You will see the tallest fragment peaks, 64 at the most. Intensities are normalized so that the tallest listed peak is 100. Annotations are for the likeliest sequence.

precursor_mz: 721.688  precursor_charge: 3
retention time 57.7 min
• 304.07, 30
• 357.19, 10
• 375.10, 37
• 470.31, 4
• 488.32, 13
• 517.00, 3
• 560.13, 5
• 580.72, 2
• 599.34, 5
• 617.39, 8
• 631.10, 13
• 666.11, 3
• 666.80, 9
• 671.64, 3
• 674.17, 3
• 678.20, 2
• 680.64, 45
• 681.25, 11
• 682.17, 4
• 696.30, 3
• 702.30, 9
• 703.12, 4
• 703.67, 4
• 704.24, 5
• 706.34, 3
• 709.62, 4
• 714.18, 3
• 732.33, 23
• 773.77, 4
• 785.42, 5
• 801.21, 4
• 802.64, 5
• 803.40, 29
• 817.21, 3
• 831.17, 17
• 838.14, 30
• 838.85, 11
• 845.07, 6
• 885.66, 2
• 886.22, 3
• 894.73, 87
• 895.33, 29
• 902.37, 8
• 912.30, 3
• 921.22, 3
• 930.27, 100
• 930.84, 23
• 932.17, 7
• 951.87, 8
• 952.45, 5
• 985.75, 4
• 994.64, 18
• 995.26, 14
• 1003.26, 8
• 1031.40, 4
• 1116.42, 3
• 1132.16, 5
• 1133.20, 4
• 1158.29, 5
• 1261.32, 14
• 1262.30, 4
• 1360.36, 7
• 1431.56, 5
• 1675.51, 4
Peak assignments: y2 = 304.07 | y3-H2O or b3-NH3 = 357.19 | y3 = 375.10 | y4-H2O = 470.31 | y4 = 488.32 | b5 = 560.13 | y10²⁺ = 580.72 | y5-H2O = 599.34 | y5 = 617.39 | b6 or b12²⁺ = 631.10 | y12²⁺ = 666.80 | b13²⁺ = 680.64 | b7 = 702.30 | b7 M+1 = 703.12 | y6-H2O = 714.18 | y6 = 732.33 | b15²⁺ = 773.77 | y7-H2O = 785.42 | y7 = 803.40 | b8 = 831.17 | b16²⁺ = 838.14 | b17²⁺ = 894.73 | y8 = 902.37 | b18²⁺ = 930.27 | y18²⁺ = 951.87 | b19²⁺ = 994.64 | b10 = 1003.26 | y9 = 1031.40 | b12 = 1261.32 | b12 M+1 = 1262.30 | b14 = 1431.56 | b16 = 1675.51
Match: LFLGEAAETAEEVADELAER
Probability correct: 99%
Not ruled out: nothing close
Modifications: none
Chemical formula: C93H147N23O36
Cleavages seen: 14 of 19
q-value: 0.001
Protein: DNA protection during starvation protein (dps, Q9HMP7)
Protein positions: 65-84
Taxon: Halobacterium salinarum
Order taken from the database: L1-F2, L3-E5, T9-A10

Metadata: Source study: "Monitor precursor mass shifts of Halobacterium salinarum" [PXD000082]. The study's record names Halobacterium salinarum and Homo sapiens. Sample details: strain: NRC-1; material: gas vesicle-depleted cell lysate; medium: complex Halobacterium medium with trace metals (CM+). The proteins had been digested by trypsin. Spectra from LTQ Orbitrap, fragmentation method CID. Fragment m/z values are accurate only to about 0.5.